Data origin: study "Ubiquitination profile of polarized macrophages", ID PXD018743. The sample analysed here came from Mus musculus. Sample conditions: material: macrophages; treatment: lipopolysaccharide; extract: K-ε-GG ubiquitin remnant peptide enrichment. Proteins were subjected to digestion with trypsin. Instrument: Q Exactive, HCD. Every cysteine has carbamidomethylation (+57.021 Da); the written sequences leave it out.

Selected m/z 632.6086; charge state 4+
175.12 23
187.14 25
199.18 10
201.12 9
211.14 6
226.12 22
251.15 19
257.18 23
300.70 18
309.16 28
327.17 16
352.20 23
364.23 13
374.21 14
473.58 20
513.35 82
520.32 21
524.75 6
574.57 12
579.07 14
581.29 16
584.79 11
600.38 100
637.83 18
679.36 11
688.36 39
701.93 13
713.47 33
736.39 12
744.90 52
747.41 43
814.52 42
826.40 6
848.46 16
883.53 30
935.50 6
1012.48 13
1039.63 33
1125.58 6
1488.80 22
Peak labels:
y1 +R 175.12
y4 +PLK 513.35
y4(2+) 257.18
y5 +S 600.38
y5(2+) 300.70
y6 +L 713.47
y7 +T 814.52
y9 +PQ 1039.63
y9(2+) 520.32
y12(2+) +HLI 701.93
y20(4+) 579.07
b3 +TLH 352.20
b8 826.40
b9 +W 1012.48
b10 +L 1125.58
b12(2+) +HL 688.36
b13 +I 1488.80
b13(2+) 744.90
b12-18(2+) 679.36
b13-17(2+) 736.39
b15-18(2+) 848.46
a2 187.14
internal LS 201.12
internal IP 211.14
internal PQ 226.12
internal LH 251.15
internal PQT-18 309.16
internal PQT 327.17
internal LHL 364.23
Best match: TLHTTASNWLHLIPQTLSPLKR
Match confidence: high, 99%
PTMs: none; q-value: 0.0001; Protein match: Cytoplasmic dynein 1 heavy chain 1 (Dync1h1, Q9JHU4); Residues: 4377-4398; Taxon: Mus musculus; Neutral mass: 2526.405 Da; Order not fixed by the main ion series: T1-L2, T4-N8, H11-L12, P14-Q15, P19-K21